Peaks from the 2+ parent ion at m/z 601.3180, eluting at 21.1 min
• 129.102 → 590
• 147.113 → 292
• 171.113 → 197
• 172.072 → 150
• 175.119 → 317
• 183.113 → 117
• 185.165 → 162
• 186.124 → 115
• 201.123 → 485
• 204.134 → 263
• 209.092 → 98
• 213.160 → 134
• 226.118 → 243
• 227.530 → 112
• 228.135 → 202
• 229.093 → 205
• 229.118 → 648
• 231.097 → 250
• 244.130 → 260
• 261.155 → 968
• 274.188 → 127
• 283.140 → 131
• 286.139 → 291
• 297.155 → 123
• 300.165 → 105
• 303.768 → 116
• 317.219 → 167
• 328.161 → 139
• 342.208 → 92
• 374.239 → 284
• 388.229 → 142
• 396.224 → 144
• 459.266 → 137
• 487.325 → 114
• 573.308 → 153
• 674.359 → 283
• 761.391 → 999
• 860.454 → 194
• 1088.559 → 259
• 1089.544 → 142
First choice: IGGNVSTNAGGVR, 0.99
Chemical formula: C48H84N18O18
Precursor error: +0.3 ppm
Bonds covered: 10 of 12
Order not fixed by the main ion series: I1-G2
Peaks accounted for:
| m/z | ion |
|---|---|
| 171.113 | b2 |
| 175.119 | y1 |
| 228.135 | b3 |
| 229.093 | internal-GGN |
| 274.188 | y2 |
| 328.161 | internal-GGNV |
| 388.229 | y4 |
| 459.266 | y5 |
| 573.308 | y6 |
| 674.359 | y7 |
| 761.391 | y8 |
| 860.454 | y9 |

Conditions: The biological material was derived from Drosophila melanogaster. Sample details: extract: affinity pull-down. The sample was digested using trypsin. Recorded with HCD fragmentation (instrument: Q Exactive).